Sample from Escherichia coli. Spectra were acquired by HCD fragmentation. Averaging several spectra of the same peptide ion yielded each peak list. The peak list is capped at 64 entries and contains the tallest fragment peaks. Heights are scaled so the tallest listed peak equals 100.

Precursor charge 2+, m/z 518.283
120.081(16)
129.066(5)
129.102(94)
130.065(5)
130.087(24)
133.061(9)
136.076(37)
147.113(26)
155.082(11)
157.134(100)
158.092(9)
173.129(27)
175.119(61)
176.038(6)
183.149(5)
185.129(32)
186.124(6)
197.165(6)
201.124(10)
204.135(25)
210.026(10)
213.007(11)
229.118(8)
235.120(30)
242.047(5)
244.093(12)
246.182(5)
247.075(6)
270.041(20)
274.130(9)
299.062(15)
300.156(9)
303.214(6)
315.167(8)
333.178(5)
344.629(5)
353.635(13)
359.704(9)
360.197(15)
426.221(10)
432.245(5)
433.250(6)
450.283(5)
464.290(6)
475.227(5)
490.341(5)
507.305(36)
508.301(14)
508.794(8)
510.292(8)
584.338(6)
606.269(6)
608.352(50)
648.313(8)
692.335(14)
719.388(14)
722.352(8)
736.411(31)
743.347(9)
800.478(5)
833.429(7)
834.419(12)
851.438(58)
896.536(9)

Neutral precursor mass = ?
That works out to 1034.551 Da: (m/z − 1.00728) × 2.

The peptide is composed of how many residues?
Length: 9 residues.

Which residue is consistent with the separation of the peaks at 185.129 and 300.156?
The residue mass of aspartate (D) is 115.027, which matches the gap of 115.027.

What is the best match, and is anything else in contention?
ALDQTGFKR (confidence 0.99)

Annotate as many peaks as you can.
175.119 is y1, 303.214 is y2, 450.283 is y3, 507.305 is y4, 608.352 is y5, 736.411 is y6, 851.438 is y7, 426.221 is y7++, 185.129 is b2, 300.156 is b3, 158.092 is y1-NH3, 719.388 is y6-NH3, 359.704 is y6-H2O++, 360.197 is y6-NH3++, 833.429 is y7-H2O, 834.419 is y7-NH3, 157.134 is a2, 201.124 is internal LD-CO, 229.118 is internal LD, 244.093 is internal DQ, 120.081 is Imm-F, 508.301 is y4 iso1

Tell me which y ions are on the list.
y1, y2, y3, y4, y5, y6 and y7.

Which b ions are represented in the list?
b2 and b3.

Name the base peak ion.
Ion: a2. m/z: 157.134. Corresponds to the first 2 residues (AL), charge 1+, minus CO.